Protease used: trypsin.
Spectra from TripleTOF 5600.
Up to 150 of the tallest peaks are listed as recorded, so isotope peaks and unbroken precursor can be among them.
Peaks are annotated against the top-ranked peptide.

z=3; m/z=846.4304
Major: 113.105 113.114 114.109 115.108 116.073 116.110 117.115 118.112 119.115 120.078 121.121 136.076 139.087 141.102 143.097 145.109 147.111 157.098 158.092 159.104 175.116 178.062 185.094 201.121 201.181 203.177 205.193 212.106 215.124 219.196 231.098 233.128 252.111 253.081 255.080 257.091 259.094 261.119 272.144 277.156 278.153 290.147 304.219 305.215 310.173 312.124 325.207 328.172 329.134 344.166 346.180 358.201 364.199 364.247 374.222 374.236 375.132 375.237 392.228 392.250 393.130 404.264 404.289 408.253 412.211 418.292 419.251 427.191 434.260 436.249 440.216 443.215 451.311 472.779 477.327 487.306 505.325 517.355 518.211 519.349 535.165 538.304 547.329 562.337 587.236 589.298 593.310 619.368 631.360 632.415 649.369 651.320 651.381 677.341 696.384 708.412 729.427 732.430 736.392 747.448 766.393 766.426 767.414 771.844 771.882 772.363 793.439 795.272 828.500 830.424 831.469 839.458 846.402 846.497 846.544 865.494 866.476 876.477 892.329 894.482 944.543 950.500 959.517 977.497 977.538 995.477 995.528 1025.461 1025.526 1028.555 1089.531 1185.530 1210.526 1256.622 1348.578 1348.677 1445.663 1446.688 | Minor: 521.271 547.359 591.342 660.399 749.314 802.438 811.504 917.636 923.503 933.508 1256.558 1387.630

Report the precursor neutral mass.
In daltons, 2536.269, from (m/z − 1.00728) × 3.

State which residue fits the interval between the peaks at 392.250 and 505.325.
For a gap of 113.075, the match is leucine or isoleucine (L/I), with residue mass 113.084.

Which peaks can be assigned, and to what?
[(175.116, "y1"), (538.304, "y4"), (651.381, "y5"), (766.393, "y6"), (865.494, "y7"), (1025.526, "y8"), (1185.530, "y9"), (1348.578, "y10"), (1445.663, "y11"), (771.844, "y12^2"), (392.250, "b1"), (505.325, "b2"), (649.369, "b4"), (793.439, "b6"), (894.482, "b7"), (995.528, "b8"), (158.092, "y1-NH3"), (358.201, "y3-NH3"), (521.271, "y4-NH3"), (631.360, "b4-H2O"), (876.477, "b7-H2O"), (977.538, "b8-H2O"), (364.247, "a1"), (477.327, "a2"), (375.132, "internal C(cam)VD"), (535.165, "internal C(cam)C(cam)VD"), (136.076, "immonium Y"), (305.215, "tag ion"), (113.105, "reporter"), (113.114, "reporter"), (114.109, "reporter"), (115.108, "reporter"), (116.110, "reporter"), (117.115, "reporter"), (118.112, "reporter"), (119.115, "reporter"), (121.121, "reporter")]

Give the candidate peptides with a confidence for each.
(itraq8)-SIGSSGTTPPYC(cam)C(cam)VDLYSLR (confidence 0.99)

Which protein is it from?
BCAS3 microtubule associated cell migration factor (Bcas3, A0A8I6GK77), residues 154 to 173; number of other genes with the same peptide: 1.

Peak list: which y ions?
y1, y4, y5, y6, y7, y8, y9, y10, y11 and y12.